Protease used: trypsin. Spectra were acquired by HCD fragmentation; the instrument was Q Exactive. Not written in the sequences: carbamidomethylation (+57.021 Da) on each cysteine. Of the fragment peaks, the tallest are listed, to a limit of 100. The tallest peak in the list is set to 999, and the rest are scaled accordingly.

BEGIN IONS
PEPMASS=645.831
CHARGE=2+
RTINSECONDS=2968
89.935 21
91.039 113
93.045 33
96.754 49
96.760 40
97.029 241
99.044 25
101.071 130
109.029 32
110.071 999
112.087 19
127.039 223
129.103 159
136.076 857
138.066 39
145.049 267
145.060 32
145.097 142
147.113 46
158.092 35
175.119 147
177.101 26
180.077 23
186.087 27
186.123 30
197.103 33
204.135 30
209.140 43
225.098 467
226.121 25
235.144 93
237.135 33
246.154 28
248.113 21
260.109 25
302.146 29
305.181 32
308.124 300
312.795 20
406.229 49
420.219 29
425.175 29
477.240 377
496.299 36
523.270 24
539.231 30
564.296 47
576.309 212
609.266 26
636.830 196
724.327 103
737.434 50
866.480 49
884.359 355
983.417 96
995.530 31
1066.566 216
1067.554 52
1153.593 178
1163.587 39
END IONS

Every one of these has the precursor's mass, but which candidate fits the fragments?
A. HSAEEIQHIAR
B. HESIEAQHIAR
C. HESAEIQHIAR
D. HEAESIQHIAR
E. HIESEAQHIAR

Which one? A, HSAEEIQHIAR.

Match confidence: 0.99
Ions assigned:
175.119	y1
246.154	y2
496.299	y4
737.434	y6
866.480	y7
995.530	y8
1066.566	y9
1153.593	y10
225.098	b2
425.175	b4
158.092	y1-NH3
197.103	a2
636.830	parent-H2O^2
101.071	immonium Q
110.071	immonium H
112.087	immonium R-NH3
Probable second peptide in the scan: SGYVCCGTTTGK, 2+, precursor 645.78. Ions: b2 145.060, y1 147.113, y2 204.135, y3 305.181, b3 308.124, y4 406.229, y6 564.296, y7 724.327, y8 884.359